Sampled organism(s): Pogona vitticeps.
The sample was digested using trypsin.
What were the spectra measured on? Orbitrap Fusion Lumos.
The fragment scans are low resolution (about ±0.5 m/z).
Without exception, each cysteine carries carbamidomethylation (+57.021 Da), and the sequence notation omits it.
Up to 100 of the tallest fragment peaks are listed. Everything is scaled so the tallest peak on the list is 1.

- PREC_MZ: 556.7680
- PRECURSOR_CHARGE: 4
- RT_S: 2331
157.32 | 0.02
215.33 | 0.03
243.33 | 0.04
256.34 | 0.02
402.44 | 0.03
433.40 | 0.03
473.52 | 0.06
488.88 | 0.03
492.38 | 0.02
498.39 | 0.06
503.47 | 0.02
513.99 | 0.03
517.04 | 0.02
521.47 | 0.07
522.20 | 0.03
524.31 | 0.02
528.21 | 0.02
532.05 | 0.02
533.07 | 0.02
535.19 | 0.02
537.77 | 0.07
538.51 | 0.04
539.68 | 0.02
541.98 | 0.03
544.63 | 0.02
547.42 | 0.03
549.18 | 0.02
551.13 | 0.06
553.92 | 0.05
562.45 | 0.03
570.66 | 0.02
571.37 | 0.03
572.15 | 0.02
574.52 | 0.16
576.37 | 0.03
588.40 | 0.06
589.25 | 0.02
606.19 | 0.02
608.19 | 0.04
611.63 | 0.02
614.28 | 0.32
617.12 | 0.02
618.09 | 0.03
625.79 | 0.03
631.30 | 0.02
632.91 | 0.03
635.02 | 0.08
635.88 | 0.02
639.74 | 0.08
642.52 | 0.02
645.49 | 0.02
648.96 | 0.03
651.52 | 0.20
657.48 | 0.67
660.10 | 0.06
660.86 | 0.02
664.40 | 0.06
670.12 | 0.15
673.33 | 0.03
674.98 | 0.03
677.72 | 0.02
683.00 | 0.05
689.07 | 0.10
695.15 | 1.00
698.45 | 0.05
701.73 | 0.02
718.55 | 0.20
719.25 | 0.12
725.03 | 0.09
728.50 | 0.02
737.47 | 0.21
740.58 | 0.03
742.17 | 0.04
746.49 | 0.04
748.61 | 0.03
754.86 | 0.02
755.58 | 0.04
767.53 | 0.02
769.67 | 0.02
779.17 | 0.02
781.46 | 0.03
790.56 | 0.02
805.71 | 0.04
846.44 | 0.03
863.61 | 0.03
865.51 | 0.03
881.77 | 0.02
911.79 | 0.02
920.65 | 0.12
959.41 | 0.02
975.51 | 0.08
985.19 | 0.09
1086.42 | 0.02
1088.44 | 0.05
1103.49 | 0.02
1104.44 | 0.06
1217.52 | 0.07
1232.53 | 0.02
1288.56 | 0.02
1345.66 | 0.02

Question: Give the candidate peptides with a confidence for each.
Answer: AALENDDRSEEEKYTAVQR (99%)

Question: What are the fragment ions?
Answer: y3 = 402.44 | y4 = 473.52 | y9(2+) = 562.45 | y5 = 574.52 | b6 or y15(3+) = 614.28 | y11(2+) = 670.12 | y17(3+) = 695.15 | y18(3+) = 718.55 | y6 = 737.47 | y12(2+) = 748.61 | y14(2+) = 863.61 | y7 = 865.51 | y15(2+) = 920.65 | y16(2+) = 985.19

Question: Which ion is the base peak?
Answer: You are looking at y17(3+) at m/z 695.15, which corresponds to the last 17 residues (LENDDRSEEEKYTAVQR), charge 3+.

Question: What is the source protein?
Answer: Ataxin-2 isoform X1 (ATXN2, A0ABM5F221), residues 335 to 353.